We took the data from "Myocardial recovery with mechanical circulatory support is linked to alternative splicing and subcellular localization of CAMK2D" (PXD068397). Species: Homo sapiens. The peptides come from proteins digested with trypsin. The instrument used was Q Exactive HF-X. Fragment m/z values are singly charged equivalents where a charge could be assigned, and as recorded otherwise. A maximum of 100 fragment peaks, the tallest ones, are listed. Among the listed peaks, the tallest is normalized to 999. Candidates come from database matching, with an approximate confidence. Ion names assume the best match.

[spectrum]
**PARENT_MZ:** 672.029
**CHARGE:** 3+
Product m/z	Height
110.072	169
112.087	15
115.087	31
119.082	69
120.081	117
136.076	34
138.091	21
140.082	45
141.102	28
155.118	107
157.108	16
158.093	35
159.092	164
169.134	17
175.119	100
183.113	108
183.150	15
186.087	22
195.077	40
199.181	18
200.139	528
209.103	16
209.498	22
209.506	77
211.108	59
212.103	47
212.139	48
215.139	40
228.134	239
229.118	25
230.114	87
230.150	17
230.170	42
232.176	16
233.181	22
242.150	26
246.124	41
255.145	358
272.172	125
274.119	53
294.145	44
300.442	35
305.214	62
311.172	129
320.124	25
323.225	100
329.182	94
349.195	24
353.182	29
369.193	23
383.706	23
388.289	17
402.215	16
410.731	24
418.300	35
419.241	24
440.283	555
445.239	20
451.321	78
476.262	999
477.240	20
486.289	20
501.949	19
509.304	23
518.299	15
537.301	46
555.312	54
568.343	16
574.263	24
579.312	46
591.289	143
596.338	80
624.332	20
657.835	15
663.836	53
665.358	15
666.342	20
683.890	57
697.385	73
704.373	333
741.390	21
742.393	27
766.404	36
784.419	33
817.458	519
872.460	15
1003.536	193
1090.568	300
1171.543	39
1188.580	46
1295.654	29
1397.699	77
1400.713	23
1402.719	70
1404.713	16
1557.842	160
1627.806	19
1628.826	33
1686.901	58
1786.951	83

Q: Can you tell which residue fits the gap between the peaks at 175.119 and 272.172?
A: Gap 97.053: proline (P), residue mass 97.053.

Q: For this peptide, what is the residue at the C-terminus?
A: Arginine, written R.

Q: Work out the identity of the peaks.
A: y1 +R 175.119, y2 +P 272.172, y3 +F 419.241, y4 +G 476.262, y5 +D 591.289, y6 +L 704.373, y7 +L 817.458, y8 +W 1003.536, y9 +S 1090.568, y1-H2O 157.108, y1-NH3 158.093, y2-NH3 255.145, y3-NH3 402.215, y5-NH3 574.263, internal TQ-H2O 212.103, internal LT 215.139, internal LD 229.118, internal TQ 230.114, internal SW-CO 246.124, internal SW 274.119, internal DGF 320.124, Imm-R-NH3 112.087, Imm-F 120.081, Imm-Y 136.076, Imm-W 159.092, tag ion 305.214

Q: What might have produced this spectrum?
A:
1. [TMTpro]-NLTQYSWLLDGFPR [0.98]

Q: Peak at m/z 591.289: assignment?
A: Identity of m/z 591.289: y5 - the last 5 residues (DGFPR), charge 1+.

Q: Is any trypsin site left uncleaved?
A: The peptide contains none.